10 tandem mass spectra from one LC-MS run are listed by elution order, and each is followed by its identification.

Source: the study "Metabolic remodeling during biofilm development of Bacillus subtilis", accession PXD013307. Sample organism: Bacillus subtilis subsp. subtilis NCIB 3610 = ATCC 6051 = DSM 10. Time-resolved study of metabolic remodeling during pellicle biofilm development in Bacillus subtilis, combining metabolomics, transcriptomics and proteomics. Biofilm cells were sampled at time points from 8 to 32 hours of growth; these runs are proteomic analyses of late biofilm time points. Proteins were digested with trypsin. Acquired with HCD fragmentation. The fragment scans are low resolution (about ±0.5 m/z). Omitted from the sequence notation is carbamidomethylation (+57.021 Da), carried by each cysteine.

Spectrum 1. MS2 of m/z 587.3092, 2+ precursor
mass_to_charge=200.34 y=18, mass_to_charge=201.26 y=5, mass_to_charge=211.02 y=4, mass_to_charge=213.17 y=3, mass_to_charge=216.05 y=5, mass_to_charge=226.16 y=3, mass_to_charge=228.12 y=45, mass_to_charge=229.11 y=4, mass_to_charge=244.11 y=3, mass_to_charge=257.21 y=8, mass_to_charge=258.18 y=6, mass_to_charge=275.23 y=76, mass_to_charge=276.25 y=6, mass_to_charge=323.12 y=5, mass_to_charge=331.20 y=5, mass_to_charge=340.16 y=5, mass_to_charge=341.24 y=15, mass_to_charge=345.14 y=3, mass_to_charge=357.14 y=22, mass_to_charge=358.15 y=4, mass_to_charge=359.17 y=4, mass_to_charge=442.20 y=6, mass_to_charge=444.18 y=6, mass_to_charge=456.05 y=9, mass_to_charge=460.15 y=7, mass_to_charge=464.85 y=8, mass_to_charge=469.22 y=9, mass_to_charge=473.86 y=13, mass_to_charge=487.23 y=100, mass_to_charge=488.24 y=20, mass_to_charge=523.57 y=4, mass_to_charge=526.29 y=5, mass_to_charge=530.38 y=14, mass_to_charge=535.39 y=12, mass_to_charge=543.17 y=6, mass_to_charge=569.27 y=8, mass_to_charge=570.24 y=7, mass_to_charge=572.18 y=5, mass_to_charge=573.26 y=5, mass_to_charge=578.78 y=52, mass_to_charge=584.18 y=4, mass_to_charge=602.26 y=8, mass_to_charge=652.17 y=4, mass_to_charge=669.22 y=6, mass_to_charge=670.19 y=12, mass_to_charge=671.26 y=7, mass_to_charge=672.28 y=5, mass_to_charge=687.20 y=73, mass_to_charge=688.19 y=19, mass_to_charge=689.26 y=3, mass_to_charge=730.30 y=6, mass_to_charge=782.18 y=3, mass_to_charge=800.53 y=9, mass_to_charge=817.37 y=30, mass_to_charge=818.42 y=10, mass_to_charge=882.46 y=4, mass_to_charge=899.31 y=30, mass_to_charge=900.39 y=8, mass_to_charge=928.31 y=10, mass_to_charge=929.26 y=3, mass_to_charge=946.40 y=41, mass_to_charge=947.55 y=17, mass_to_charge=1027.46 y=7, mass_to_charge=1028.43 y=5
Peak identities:
b(2)-NH3 211.02
b(2) 228.12
y(2)-H2O 257.21
y(2) 275.23
b(3)-NH3 340.16
b(3) 357.14
b(3) M+1 358.15
b(4) 444.18
y(8)-H2O++ 464.85
y(4)-H2O 469.22
y(8)++ 473.86
y(4) 487.23
y(4) M+1 488.24
y(9)++ 530.38
b(5) 572.18
y(5)-H2O 584.18
y(5) 602.26
b(6)-H2O 669.22
b(6)-NH3 670.19
b(6) 687.20
b(6) M+1 688.19
y(6) 730.30
y(7) 817.37
y(7) M+1 818.42
b(8) 899.31
b(8) M+1 900.39
y(8) 946.40
y(8) M+1 947.55
b(9) 1027.46
b(9) M+1 1028.43
Ranking:
1) NLESKDPDKK (prob. 99%)
Calculated monoisotopic mass: 1172.6037 Da | Bonds covered: 8 of 9 | From protein: Probable amino-acid-binding protein YxeM (yxeM, P54952) | Precursor neutral mass: 1172.604 Da

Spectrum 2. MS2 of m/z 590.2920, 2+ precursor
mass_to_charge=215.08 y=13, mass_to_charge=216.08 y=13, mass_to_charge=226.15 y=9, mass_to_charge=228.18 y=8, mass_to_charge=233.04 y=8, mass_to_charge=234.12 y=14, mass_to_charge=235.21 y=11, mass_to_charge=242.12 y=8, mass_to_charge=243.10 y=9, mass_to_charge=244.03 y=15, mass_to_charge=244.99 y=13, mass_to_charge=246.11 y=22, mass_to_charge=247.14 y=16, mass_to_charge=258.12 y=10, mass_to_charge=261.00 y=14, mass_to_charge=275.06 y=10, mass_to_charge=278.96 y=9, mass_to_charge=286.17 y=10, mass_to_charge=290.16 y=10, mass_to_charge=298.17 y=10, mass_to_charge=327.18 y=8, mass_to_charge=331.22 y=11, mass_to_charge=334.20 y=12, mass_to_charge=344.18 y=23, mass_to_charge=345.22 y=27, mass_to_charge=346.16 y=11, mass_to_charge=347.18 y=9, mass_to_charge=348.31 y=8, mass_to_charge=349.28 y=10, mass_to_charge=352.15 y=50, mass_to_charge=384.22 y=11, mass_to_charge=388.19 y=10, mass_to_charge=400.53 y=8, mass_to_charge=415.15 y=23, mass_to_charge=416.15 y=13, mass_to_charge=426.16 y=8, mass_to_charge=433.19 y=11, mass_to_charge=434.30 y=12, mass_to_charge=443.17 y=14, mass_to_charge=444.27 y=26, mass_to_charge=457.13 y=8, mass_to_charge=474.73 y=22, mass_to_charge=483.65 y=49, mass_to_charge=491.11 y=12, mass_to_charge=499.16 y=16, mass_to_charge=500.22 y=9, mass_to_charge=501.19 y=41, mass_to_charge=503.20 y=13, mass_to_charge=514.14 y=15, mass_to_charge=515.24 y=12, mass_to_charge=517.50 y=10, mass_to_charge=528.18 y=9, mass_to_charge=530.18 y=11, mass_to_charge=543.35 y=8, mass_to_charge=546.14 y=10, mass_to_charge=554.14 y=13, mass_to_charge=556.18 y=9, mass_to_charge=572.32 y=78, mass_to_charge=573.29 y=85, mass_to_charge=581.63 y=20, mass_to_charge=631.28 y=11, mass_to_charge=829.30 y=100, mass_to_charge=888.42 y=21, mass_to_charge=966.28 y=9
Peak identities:
b(2)-NH3 275.06
y(4) 530.18
prec-H2O++ 581.63
y(5) 631.28
y(7) 888.42
Ranking:
1) YQEQTNQLR (prob. 90%)
Calculated monoisotopic mass: 1178.5680 Da | Bonds covered: 3 of 8 | From protein: Exodeoxyribonuclease 7 large subunit (xseA, P54521) | Precursor neutral mass: 1178.569 Da

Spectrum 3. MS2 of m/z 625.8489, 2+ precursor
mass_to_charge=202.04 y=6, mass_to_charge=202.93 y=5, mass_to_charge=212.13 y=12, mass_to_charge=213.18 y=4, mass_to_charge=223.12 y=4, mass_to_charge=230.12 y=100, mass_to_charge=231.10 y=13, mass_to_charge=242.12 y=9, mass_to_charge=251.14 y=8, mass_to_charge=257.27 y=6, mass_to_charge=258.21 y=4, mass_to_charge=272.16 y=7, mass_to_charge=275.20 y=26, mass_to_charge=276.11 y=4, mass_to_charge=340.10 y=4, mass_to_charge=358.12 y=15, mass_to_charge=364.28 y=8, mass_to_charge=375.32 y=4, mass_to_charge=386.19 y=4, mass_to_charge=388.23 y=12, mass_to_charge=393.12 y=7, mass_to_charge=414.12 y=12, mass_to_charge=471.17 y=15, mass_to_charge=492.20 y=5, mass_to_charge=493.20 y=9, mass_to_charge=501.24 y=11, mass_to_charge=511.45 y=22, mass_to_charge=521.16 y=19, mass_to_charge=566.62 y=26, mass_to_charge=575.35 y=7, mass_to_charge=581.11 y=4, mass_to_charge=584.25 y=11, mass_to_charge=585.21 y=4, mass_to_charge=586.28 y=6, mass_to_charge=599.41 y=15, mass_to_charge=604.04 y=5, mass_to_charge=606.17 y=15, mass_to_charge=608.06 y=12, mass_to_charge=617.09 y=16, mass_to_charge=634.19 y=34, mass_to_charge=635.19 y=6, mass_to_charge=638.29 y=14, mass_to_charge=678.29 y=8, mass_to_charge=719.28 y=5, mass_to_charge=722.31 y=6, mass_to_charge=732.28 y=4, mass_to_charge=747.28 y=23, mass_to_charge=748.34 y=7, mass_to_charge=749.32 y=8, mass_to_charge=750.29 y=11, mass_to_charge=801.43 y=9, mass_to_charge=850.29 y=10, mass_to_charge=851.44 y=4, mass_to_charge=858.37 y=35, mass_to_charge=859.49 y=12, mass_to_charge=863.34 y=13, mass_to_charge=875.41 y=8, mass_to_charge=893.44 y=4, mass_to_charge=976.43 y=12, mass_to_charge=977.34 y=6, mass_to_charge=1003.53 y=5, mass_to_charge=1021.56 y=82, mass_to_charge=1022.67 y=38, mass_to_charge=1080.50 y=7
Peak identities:
a(2) 202.04
b(2)-H2O 212.13
b(2) 230.12
y(2) 275.20
y(3) 388.23
b(3) 393.12
y(4) 501.24
y(8)++ 511.45
y(9)++ 575.35
prec-H2O++ 617.09
y(5) 638.29
a(6) 722.31
b(6)-H2O 732.28
b(6) 750.29
y(6) 801.43
y(7) 858.37
y(7) M+1 859.49
b(7) 863.34
b(8) 976.43
b(8) M+1 977.34
y(8)-H2O 1003.53
y(8) 1021.56
y(8) M+1 1022.67
Ranking:
1) TQYGYHIIKK (prob. 99%)
Calculated monoisotopic mass: 1249.6819 Da | Bonds covered: 8 of 9 | From protein: Foldase protein PrsA (prsA, P24327) | Precursor neutral mass: 1249.683 Da

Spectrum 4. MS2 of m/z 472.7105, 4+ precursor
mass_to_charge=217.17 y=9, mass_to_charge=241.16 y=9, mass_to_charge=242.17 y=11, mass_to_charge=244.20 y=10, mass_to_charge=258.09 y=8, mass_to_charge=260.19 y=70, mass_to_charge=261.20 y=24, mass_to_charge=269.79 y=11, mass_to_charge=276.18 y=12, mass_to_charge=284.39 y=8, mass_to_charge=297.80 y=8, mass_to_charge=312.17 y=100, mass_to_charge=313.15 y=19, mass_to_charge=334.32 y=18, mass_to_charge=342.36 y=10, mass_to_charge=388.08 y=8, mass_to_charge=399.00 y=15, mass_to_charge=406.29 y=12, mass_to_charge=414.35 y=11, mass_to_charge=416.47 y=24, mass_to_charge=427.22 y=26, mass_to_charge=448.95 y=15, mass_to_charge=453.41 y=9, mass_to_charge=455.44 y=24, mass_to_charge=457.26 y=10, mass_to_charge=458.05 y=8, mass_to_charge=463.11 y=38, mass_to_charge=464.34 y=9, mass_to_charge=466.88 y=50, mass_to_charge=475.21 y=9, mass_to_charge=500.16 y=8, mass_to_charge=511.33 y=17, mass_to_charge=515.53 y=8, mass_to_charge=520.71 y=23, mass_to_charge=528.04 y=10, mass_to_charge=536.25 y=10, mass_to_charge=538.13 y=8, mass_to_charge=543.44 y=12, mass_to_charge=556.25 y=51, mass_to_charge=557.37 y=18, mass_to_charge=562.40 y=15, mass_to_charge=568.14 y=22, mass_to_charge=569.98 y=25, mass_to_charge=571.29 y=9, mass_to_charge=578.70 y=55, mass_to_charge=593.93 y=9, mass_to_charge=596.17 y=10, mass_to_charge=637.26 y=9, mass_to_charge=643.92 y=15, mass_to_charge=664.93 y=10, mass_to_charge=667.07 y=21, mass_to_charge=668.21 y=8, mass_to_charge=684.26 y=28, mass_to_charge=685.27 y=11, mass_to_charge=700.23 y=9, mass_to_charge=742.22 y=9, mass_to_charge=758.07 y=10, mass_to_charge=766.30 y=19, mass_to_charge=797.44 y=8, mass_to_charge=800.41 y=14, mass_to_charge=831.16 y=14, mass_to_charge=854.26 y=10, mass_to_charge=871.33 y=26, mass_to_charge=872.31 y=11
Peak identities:
b(3) 244.20
y(2) 312.17
y(3) 427.22
y(4) 556.25
y(4) M+1 557.37
b(12)++ 667.07
y(5) 684.26
y(5) M+1 685.27
Ranking:
1) GEGNGDRIEEFQEDHR (prob. 99%)
Calculated monoisotopic mass: 1886.8143 Da | Bonds covered: 5 of 15 | From protein: Uncharacterized protein YhfF (yhfF, O07604) | Precursor neutral mass: 1886.813 Da

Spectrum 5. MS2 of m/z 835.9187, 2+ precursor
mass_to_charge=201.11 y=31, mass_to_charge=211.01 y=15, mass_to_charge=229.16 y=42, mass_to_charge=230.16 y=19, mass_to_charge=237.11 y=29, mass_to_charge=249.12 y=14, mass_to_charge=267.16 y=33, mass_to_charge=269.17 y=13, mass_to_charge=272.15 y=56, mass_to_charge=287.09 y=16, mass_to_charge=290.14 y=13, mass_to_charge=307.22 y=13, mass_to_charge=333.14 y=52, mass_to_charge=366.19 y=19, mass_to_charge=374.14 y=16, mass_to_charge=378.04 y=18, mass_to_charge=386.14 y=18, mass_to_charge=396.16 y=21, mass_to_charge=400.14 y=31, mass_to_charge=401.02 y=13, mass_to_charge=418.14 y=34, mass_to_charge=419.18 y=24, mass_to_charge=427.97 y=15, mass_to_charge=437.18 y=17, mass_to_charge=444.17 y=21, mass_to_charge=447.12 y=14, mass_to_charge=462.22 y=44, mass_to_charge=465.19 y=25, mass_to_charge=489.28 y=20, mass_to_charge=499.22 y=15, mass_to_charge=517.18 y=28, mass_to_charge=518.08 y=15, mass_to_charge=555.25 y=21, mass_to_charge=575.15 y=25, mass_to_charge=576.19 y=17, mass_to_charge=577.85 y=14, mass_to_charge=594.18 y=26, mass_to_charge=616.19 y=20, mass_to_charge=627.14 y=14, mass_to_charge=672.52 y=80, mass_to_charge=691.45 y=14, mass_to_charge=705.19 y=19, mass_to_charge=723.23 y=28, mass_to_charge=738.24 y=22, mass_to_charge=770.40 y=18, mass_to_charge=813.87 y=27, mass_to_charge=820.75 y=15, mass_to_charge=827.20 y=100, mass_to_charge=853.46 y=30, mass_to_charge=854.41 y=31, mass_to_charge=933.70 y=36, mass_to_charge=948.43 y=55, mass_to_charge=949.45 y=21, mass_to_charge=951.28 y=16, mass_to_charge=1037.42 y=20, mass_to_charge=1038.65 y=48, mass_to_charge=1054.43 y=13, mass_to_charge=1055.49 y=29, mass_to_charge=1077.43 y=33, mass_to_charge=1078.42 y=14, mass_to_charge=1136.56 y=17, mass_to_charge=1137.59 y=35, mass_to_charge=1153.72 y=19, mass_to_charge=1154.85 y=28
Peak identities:
a(2) 201.11
b(2)-H2O 211.01
b(2) 229.16
y(3) 333.14
a(4) 437.18
y(4)-H2O 444.17
b(4)-H2O 447.12
y(4) 462.22
b(4) 465.19
y(5) 575.15
b(5) 594.18
y(11)++ 672.52
b(6)-H2O 705.19
b(6) 723.23
y(6) 738.24
prec-H2O++ 827.20
y(8) 948.43
y(8) M+1 949.45
y(9) 1077.43
Ranking:
1) EVVHEEPIYIEGEK (prob. 99%)
Calculated monoisotopic mass: 1669.8199 Da | Bonds covered: 9 of 13 | From protein: DNA gyrase subunit B (gyrB, P05652) | Precursor neutral mass: 1669.823 Da

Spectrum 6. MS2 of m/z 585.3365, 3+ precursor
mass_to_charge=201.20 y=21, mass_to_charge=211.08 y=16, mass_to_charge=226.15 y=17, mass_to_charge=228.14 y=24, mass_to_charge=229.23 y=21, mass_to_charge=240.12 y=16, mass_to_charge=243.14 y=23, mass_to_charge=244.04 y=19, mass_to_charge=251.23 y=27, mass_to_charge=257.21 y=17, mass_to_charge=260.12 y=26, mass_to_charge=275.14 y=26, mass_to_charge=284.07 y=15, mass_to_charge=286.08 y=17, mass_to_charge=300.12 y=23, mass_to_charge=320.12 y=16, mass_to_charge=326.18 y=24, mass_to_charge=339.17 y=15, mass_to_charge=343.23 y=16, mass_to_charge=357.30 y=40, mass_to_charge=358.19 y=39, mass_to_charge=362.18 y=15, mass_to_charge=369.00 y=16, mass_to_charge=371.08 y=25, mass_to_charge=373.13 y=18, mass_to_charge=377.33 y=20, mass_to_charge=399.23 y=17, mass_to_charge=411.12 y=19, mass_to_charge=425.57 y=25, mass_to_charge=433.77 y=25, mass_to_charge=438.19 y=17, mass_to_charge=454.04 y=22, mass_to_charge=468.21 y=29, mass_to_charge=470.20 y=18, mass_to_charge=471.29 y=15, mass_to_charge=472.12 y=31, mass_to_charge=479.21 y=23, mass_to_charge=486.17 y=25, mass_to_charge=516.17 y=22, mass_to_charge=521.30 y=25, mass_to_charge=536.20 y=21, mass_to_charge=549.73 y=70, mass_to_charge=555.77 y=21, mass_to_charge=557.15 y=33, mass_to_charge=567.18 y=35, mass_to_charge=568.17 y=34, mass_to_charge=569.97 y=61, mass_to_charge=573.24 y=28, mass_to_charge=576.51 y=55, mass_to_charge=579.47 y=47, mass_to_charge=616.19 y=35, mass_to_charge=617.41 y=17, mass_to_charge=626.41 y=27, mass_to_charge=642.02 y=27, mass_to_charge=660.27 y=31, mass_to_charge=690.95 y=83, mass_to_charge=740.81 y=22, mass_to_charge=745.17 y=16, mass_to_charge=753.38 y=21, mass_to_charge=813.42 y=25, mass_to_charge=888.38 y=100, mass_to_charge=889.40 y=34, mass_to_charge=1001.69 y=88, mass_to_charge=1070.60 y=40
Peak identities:
y(2) 275.14
b(2) 320.12
y(6)++ 377.33
y(7)++ 433.77
y(13)+++ 479.21
b(4) 516.17
b(10)++ 569.97
b(5) 573.24
prec-H2O+++ 579.47
y(5) 616.19
b(11)++ 626.41
b(6) 660.27
b(12)++ 690.95
b(13)++ 740.81
y(6) 753.38
b(8) 888.38
b(8) M+1 889.40
Ranking:
1) RYPVGSIDLHLEVKK (prob. 99%)
Calculated monoisotopic mass: 1752.9887 Da | Bonds covered: 10 of 14 | From protein: Lipoate-protein ligase LplJ (lplJ, O07608) | Precursor neutral mass: 1752.988 Da

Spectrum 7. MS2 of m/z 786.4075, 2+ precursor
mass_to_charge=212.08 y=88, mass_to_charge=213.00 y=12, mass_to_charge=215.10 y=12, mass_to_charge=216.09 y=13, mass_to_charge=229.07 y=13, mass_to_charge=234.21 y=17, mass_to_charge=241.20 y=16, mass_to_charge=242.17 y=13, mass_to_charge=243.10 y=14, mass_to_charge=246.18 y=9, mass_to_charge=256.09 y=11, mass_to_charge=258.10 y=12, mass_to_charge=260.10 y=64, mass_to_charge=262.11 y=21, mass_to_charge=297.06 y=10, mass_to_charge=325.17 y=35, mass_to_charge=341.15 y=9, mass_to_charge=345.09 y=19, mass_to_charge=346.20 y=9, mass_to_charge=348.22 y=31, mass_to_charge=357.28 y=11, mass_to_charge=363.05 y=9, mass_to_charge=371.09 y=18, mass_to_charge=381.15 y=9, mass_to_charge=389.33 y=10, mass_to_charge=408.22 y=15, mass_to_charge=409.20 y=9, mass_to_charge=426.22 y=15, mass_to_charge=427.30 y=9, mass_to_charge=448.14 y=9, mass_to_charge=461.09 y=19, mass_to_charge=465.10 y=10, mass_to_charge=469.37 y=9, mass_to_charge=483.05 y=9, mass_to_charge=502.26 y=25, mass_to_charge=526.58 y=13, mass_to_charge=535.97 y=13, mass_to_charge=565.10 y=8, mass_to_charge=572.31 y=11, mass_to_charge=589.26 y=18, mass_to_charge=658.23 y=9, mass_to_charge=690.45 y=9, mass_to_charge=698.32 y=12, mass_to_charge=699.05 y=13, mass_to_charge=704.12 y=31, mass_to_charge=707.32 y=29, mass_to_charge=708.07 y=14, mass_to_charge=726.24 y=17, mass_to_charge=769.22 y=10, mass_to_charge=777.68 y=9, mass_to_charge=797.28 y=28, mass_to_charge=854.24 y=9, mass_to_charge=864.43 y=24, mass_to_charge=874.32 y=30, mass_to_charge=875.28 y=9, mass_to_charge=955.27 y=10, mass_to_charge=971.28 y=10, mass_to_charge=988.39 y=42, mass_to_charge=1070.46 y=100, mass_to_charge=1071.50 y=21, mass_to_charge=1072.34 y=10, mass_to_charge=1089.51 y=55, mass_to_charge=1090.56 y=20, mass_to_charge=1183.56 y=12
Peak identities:
y(2)-NH3 243.10
b(2) 258.10
y(2) 260.10
y(4) 502.26
a(6) 698.32
b(6) 726.24
b(7) 797.28
b(8) 854.24
b(10) 1070.46
b(10) M+1 1071.50
b(11) 1183.56
Ranking:
1) TRYSAFAGTDLELK (prob. 95%)
Calculated monoisotopic mass: 1570.7991 Da | Bonds covered: 7 of 13 | From protein: Uncharacterized isochorismatase family protein PncA (pncA, O32091) | Precursor neutral mass: 1570.800 Da

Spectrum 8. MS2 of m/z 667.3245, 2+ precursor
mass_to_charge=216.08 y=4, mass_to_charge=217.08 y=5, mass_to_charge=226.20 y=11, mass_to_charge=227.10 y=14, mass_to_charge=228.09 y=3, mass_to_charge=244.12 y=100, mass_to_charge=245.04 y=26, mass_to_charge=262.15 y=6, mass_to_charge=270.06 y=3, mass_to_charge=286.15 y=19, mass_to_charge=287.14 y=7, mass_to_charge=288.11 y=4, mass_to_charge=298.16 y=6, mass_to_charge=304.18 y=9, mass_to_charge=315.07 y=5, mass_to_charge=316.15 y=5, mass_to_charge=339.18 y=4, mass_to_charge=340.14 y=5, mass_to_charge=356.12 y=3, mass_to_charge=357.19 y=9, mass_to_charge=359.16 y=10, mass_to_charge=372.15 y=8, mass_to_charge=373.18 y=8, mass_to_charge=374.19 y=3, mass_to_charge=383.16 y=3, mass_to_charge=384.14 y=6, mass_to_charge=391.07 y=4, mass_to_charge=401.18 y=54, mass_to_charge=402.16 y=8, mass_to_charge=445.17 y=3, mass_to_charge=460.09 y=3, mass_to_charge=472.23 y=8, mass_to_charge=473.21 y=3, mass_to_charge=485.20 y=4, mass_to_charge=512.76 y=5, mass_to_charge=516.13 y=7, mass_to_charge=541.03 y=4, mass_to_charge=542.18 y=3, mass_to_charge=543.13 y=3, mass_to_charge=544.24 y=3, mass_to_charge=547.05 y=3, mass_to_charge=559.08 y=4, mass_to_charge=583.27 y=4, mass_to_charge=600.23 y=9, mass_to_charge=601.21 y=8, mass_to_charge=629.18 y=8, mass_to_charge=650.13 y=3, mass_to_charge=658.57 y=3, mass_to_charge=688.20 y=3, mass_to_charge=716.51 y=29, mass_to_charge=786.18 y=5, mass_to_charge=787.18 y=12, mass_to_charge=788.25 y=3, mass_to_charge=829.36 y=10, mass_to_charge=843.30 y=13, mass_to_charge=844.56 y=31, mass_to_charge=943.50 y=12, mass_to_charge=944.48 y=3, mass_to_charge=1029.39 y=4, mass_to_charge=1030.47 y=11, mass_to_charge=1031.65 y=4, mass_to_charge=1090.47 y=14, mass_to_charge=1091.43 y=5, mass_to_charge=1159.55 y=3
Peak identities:
a(2) 216.08
b(2)-H2O 226.20
b(2)-NH3 227.10
b(2) 244.12
y(2)-H2O 286.15
y(2) 304.18
y(6)++ 359.16
y(3)-H2O 383.16
y(3)-NH3 384.14
b(3) 391.07
y(3) 401.18
y(3) M+1 402.16
y(8)++ 472.23
y(4) 516.13
b(5)-H2O 600.23
y(5) 629.18
b(6)-NH3 688.20
y(6) 716.51
y(7) 829.36
y(8) 943.50
y(8) M+1 944.48
b(9) 1030.47
b(9) M+1 1031.65
y(9) 1090.47
y(9) M+1 1091.43
b(10) 1159.55
Ranking:
1) DQFNLSLDPER (prob. 99%)
Calculated monoisotopic mass: 1332.6310 Da | Bonds covered: 9 of 10 | From protein: Phosphomethylpyrimidine synthase (thiC, P45740) | Precursor neutral mass: 1332.634 Da

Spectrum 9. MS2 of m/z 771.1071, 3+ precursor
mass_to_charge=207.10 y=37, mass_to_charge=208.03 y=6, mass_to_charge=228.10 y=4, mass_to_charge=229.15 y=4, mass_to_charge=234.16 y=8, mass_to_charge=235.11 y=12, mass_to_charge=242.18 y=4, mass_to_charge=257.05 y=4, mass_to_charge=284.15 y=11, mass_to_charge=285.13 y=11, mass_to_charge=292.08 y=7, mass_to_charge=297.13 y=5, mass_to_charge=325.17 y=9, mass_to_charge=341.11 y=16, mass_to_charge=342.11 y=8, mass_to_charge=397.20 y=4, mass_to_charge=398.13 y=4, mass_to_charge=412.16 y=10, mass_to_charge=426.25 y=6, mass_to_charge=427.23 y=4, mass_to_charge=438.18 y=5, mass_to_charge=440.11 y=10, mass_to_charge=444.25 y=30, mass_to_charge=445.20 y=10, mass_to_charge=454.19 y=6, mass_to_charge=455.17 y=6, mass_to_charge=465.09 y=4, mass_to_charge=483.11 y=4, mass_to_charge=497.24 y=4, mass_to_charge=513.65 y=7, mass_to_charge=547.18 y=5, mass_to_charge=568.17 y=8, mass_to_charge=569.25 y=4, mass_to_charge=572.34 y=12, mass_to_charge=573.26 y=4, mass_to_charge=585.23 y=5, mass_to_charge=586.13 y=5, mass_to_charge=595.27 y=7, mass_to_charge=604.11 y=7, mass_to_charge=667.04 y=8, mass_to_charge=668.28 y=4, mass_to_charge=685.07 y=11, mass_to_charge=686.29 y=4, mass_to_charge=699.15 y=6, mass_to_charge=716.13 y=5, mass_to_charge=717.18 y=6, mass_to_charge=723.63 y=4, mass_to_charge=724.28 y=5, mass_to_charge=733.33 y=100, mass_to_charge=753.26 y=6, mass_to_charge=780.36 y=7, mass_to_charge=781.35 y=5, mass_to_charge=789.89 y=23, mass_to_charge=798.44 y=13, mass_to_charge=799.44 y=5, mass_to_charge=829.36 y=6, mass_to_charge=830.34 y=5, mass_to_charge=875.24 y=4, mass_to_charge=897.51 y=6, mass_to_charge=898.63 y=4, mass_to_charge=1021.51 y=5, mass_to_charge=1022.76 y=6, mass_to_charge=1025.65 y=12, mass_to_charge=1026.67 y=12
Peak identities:
a(2) 207.10
y(2) 234.16
b(2) 235.11
b(3) 292.08
y(4)-H2O 426.25
y(4) 444.25
y(4) M+1 445.20
b(6)-NH3 547.18
y(5) 572.34
y(5) M+1 573.26
y(15)++ 733.33
y(16)++ 789.89
y(7) 798.44
y(7) M+1 799.44
b(9)-H2O 829.36
y(8) 897.51
y(10) 1025.65
Ranking:
1) SFGTGNGLIPGEGVGAVLLKPLSK (prob. 90%)
Calculated monoisotopic mass: 2310.2947 Da | Bonds covered: 10 of 23 | From protein: Polyketide synthase PksR (pksR, O31784) | Precursor neutral mass: 2310.299 Da

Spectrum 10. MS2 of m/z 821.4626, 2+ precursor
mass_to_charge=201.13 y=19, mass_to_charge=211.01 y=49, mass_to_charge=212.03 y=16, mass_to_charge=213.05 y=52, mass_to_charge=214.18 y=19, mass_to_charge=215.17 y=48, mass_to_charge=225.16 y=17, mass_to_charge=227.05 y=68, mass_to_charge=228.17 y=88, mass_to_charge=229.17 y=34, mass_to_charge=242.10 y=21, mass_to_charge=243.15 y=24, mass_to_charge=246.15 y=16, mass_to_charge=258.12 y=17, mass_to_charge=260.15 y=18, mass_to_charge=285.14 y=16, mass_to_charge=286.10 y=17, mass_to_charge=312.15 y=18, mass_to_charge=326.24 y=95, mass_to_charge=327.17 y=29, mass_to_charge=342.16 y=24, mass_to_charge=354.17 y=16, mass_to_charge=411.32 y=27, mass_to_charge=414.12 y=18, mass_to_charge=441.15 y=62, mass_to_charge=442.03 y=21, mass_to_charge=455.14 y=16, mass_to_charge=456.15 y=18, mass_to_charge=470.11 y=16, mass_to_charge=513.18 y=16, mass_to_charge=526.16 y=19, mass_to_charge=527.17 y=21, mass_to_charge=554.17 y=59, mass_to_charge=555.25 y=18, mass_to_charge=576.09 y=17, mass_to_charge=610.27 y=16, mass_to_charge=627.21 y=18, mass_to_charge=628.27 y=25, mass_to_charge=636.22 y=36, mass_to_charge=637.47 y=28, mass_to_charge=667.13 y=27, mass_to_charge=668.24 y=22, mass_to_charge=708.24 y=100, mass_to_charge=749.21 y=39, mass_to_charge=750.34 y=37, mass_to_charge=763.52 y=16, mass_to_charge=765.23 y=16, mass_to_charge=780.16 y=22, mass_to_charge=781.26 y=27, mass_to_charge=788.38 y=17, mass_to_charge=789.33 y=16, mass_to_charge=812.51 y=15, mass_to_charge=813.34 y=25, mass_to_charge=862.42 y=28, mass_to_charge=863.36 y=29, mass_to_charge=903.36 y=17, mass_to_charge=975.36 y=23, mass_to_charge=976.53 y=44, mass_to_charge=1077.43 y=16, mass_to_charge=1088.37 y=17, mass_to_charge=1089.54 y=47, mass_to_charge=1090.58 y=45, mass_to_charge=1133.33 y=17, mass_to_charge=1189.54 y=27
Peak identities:
b(2) 211.01
y(2)-H2O 228.17
y(2) 246.15
b(3) 326.24
a(5) 526.16
b(5) 554.17
b(5) M+1 555.25
y(6) 636.22
b(6) 667.13
y(7) 749.21
b(7) 780.16
prec-H2O++ 812.51
y(8) 862.42
y(9) 975.36
y(10) 1088.37
Ranking:
1) LPDLDILILGSDMVK (prob. 99%)
Calculated monoisotopic mass: 1640.9059 Da | Bonds covered: 8 of 14 | From protein: Plipastatin synthase subunit A (ppsA, P39845) | Precursor neutral mass: 1640.911 Da